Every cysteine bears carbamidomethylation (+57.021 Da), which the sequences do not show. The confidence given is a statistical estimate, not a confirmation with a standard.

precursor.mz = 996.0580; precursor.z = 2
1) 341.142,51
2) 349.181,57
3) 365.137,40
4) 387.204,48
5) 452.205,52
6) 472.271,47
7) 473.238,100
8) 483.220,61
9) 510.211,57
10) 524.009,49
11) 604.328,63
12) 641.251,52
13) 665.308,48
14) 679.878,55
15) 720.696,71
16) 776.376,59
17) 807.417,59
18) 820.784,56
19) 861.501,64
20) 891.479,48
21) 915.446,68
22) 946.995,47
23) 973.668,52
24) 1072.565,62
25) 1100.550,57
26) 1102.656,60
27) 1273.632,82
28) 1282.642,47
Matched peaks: 473.238 -> b4-H2O | 861.501 -> y8 | 1102.656 -> y10 | 776.376 -> b7
Candidate sequences:
  EFTLGDILQILNITATTK | 60%

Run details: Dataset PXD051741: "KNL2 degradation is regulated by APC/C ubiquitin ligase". The sample was taken from Arabidopsis thaliana. Recorded for this sample: extract: IgG bead affinity purification, in-gel tryptic digest. The peptides come from proteins digested with trypsin. Instrument = maXis.